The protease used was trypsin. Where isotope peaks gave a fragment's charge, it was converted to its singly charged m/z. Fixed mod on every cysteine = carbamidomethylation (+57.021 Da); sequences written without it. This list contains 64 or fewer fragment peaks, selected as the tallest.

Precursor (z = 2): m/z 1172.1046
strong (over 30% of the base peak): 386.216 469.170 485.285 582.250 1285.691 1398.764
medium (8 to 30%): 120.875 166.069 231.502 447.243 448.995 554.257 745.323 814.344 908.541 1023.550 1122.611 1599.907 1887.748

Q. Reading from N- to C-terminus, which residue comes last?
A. Arginine, symbol R.

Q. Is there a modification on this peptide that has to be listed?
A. Affirmative: cyclisation to pyroglutamate on the N-terminus.

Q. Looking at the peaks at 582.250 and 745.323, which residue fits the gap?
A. For a gap of 163.073, the match is tyrosine (Y), with residue mass 163.063.

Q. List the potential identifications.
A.
#1 (pyro)-QNQDLYSIIYVDNPVIVPGGR, near certain, 99%

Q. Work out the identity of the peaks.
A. 386.216 y4, 469.170 b4, 582.250 b5, 485.285 y5, 1285.691 y12, 1398.764 y13, 1023.550 y10, 745.323 b6, 814.344 b7-18, 908.541 y9, 1122.611 y11, 554.257 a5

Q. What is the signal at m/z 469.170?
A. Peak at m/z 469.170, assigned b4: the first 4 residues (QNQD), charge 1+.

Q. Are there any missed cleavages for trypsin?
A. None present.

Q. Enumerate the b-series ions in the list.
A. b4, b5 and b6.